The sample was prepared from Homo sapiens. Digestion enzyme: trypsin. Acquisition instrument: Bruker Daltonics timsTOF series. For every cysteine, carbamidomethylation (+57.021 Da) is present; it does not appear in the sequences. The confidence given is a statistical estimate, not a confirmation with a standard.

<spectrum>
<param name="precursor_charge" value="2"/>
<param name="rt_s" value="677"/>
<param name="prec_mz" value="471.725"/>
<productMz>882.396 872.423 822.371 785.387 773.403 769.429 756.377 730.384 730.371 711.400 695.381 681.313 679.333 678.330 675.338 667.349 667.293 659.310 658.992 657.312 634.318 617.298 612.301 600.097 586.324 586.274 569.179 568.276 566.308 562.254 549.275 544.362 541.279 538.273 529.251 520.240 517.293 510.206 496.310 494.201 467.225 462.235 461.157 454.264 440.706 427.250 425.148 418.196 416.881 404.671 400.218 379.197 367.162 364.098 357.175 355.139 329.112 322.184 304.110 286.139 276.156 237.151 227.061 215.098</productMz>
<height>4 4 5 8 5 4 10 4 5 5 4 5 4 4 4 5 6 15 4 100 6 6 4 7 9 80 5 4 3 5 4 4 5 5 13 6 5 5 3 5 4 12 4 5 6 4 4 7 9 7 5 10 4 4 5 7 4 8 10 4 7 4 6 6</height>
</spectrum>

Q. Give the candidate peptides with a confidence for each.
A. ADVAGPRPC
ID confidence: 99%
Alternative assignments: n/a

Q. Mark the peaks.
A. y4 = 529.251 | y5 = 586.274 | y6 = 657.312 | y7 = 756.377 | b3 = 286.139 | b4 = 357.175 | b7 = 667.349

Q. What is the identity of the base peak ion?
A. m/z 657.312 is y6: the last 6 residues (AGPRPC), charge 1+.

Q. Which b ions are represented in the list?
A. b3, b4 and b7.